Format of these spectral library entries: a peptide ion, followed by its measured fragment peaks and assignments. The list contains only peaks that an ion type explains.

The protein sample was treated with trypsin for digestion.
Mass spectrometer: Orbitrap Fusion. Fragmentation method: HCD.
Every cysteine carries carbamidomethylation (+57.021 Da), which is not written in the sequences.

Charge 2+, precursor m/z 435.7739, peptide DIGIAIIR
158.092   54 = y1-NH3
175.119   353 = y1
201.123   1000 = a2
229.118   158 = b2
242.150   91 = int GIA
271.176   89 = y2-NH3
286.140   125 = b3
288.204   114 = y2
355.234   59 = int IGIA
401.288   49 = y3
472.324   314 = y4
585.408   76 = y5
642.429   810 = y6
ID confidence: high

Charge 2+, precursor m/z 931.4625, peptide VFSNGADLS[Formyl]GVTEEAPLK
120.081   436 = F immonium
129.102   198 = y1-H2O
147.113   155 = y1
202.082   106 = int SN
219.149   805 = a2
243.109   96 = int NGA
247.144   398 = b2
334.176   123 = b3
357.249   1000 = y3
428.286   358 = y4
488.213   108 = b5-NH3
557.331   194 = y5
686.369   170 = y6
787.421   509 = y7
886.484   115 = y8
943.510   387 = y9
1040.522   101 = y10-H2O
1058.535   736 = y10
1171.619   335 = y11
1286.648   617 = y12
1357.678   205 = y13
1414.709   180 = y14
1528.738   152 = y15
1615.789   151 = y16
ID confidence: high

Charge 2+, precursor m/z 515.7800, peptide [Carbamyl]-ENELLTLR
145.061   196 = a1
173.056   483 = b1
175.119   397 = y1
187.144   74 = int LT-CO
215.139   105 = int LT
216.098   98 = int NE-CO
226.082   220 = int NE-H2O
244.093   312 = int NE
287.098   207 = b2
288.203   208 = y2
357.177   78 = int NEL
389.250   635 = y3
399.115   74 = b3-NH3
416.141   290 = b3
502.334   1000 = y4
615.418   720 = y5
744.461   169 = y6
841.473   68 = y7-NH3
858.504   609 = y7
ID confidence: high

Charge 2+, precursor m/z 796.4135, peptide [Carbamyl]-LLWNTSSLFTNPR
120.081   458 = F immonium
129.102   609 = a1
157.097   471 = b1
159.092   1000 = W immonium
175.119   317 = y1
201.123   167 = int SL
216.097   131 = int NT
270.181   486 = b2
272.172   764 = y2
300.171   221 = int LW
301.129   179 = int WN
386.215   313 = y3
402.178   124 = int WNT
414.214   177 = int LWN
456.260   222 = b3
487.262   351 = y4
634.328   604 = y5
671.351   125 = b5
747.412   327 = y6
834.449   471 = y7
921.479   915 = y8
1022.524   754 = y9
1118.563   155 = y10-H2O
1119.549   275 = y10-NH3
1136.565   943 = y10
1322.652   381 = y11
ID confidence: high